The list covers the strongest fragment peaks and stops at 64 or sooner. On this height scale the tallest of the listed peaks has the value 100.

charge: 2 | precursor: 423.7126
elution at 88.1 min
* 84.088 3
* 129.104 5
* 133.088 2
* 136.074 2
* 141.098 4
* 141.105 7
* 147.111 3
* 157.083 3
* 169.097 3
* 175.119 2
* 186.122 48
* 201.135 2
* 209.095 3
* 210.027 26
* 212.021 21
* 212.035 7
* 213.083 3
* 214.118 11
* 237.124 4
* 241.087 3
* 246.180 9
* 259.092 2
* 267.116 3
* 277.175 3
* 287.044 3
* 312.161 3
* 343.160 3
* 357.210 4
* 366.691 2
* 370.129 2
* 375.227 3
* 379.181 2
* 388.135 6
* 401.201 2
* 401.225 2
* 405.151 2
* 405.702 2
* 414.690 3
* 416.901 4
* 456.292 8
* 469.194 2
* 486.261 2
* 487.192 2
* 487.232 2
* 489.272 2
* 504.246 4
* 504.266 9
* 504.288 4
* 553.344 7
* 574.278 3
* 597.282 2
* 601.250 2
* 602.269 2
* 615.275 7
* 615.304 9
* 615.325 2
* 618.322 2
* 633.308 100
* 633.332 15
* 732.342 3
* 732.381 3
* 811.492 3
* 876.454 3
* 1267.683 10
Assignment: [Carbamidomethyl]-GVEEEVK
ID confidence: fairly confident
Modified residues: carbamidomethylation on the N-terminus
Theoretical neutral mass: 845.4131 Da
Error: -2.9 ppm
Bond coverage: 6 of 6
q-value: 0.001
Organism: Helicobacter pylori
Observed mass: 845.411 Da
Order not shown by the fragments: none
Fragment ions:
mz,ion
633.308,y5
186.122,a2
214.118,b2
246.180,y2
504.266,y4
615.304,y5-H2O
388.135,int. EEE
129.104,y1-H2O
357.210,y3-H2O
147.111,y1
732.381,y6
375.227,y3
343.160,b3
259.092,int. EE
366.691,y6 2+
601.250,b5
487.232,y4-NH3
486.261,y4-H2O

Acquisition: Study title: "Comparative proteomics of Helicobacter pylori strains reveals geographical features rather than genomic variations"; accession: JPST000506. The sample: organism: Helicobacter pylori. Digestion was done with trypsin.